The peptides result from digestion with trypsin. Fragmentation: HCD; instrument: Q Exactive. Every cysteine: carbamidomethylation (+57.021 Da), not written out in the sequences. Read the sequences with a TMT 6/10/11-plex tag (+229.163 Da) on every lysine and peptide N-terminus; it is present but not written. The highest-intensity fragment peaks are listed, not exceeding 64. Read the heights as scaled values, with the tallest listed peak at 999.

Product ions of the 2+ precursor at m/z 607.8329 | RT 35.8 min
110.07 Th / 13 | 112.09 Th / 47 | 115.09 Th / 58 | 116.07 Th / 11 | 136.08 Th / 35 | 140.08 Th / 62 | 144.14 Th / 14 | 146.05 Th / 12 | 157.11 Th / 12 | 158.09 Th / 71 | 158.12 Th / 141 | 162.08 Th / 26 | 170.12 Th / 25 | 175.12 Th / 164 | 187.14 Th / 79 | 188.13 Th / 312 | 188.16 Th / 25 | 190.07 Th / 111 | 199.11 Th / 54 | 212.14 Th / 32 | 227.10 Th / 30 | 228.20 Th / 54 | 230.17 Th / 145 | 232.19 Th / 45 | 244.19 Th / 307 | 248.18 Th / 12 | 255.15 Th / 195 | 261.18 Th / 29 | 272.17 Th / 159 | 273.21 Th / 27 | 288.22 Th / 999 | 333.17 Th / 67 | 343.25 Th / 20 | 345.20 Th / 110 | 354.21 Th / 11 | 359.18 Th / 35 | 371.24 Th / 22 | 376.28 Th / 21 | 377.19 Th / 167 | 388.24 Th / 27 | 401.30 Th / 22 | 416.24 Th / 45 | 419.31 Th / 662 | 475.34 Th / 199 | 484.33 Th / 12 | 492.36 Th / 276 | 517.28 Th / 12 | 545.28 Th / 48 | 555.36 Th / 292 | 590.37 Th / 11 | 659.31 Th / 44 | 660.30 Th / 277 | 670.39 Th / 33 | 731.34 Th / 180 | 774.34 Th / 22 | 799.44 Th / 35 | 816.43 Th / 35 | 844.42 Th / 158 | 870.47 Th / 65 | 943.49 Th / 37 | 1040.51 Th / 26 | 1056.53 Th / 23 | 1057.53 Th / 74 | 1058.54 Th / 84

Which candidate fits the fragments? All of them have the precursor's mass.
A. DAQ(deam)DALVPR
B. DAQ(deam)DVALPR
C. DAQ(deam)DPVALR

Answer: A
Count of matched b and y ions: 15 for A, 11 for B and 9 for C.

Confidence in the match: almost certain
What each peak is: 112.09 -> imm(R-NH3), 157.11 -> y1-H2O+, 158.09 -> y1-NH3+, 175.12 -> y1+, 230.17 -> whole tag, 255.15 -> y2-NH3+, 272.17 -> y2+, 345.20 -> b1+, 354.21 -> y3-NH3+, 371.24 -> y3+, 388.24 -> a2+, 416.24 -> b2+, 484.33 -> y4+, 517.28 -> a3+, 545.28 -> b3+, 555.36 -> y5+, 660.30 -> b4+, 670.39 -> y6+, 731.34 -> b5+, 799.44 -> y7+, 816.43 -> a6+, 844.42 -> b6+, 870.47 -> y8+, 943.49 -> b7+